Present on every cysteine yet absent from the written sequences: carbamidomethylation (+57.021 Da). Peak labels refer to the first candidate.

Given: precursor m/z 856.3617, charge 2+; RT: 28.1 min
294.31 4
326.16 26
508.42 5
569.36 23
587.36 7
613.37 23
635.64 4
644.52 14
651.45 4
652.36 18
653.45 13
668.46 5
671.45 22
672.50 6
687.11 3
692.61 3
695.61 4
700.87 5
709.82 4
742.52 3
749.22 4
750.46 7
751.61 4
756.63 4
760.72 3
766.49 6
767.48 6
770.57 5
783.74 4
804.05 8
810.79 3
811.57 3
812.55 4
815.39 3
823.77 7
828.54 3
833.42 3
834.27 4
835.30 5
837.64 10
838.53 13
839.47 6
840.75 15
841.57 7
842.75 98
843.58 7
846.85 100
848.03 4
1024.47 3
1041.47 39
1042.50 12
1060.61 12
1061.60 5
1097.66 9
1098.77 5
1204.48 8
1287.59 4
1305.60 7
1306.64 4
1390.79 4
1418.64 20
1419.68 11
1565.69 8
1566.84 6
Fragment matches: 294.31 y2 +FK, 508.42 y4 +TL, 671.45 y5 +Y, 1060.61 y8 +NCD, 668.46 y10^2 +CD, 652.36 b5, 1041.47 b8 +NCD, 1204.48 b9 +Y, 1305.60 b10 +T, 1418.64 b11 +L, 1565.69 b12 +F, 1024.47 b8-NH3, 1287.59 b10-H2O, 644.52 b10-H2O^2, 672.50 y5 isotope, 1042.50 b8 isotope, 1061.60 y8 isotope, 1306.64 b10 isotope, 1419.68 b11 isotope, 1566.84 b12 isotope
Best match: YGRCDNCDYTLFK
Match probability: 99%
Lower-ranked matches: none close
Theoretical neutral mass: 1710.7130 Da | Mass error: -2.4 ppm | Intensity explained: 30% | Bonds covered: 7 of 12 | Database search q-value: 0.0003 | Measured neutral mass: 1710.709 Da | Residues whose order the peaks leave open: Y1-R3, C4-D5, N6-D8

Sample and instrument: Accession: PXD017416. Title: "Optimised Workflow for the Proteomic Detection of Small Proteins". The sample was obtained from Bacillus subtilis subsp. subtilis str. 168. Conditions of this sample: strain: 168 trp+; material: cells (intracellular proteins); extract: Lys-C digest; method: LTQ Orbitrap Elite, CID. Fragmentation | CID. Fragments were measured at unit resolution, so match them within 0.5 m/z.